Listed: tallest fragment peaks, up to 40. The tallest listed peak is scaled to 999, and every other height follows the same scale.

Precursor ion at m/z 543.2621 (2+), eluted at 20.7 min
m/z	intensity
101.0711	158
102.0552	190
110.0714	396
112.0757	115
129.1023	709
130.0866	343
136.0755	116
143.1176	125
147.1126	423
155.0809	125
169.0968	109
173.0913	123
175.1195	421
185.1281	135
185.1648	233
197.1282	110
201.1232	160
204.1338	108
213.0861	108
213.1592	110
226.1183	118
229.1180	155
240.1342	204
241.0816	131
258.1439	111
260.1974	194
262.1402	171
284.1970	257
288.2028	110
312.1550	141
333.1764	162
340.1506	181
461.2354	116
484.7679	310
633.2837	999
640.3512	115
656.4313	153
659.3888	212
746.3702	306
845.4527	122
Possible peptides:
1. [Gln->pyro-Glu]-QEVIGDQADK [99%]
PTMs: cyclisation to pyroglutamate on the N-terminus | Formula: C45H72N12O19 | Calculated monoisotopic mass: 1084.5037 Da | Precursor error: +5.5 ppm | Protein: Chromodomain-helicase-DNA-binding protein 7 (CHD7, Q9P2D1) | Organism: Homo sapiens
Peak annotations: 101.0711 -> Q immonium, 102.0552 -> E immonium, 129.1023 -> y1-H2O, 130.0866 -> y1-NH3, 147.1126 -> y1, 213.0861 -> a2, 241.0816 -> b2, 262.1402 -> y2, 312.1550 -> a3, 333.1764 -> y3, 340.1506 -> b3, 461.2354 -> y4, 633.2837 -> y6, 746.3702 -> y7

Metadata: The specimen is from Homo sapiens. The fragmentation method was HCD.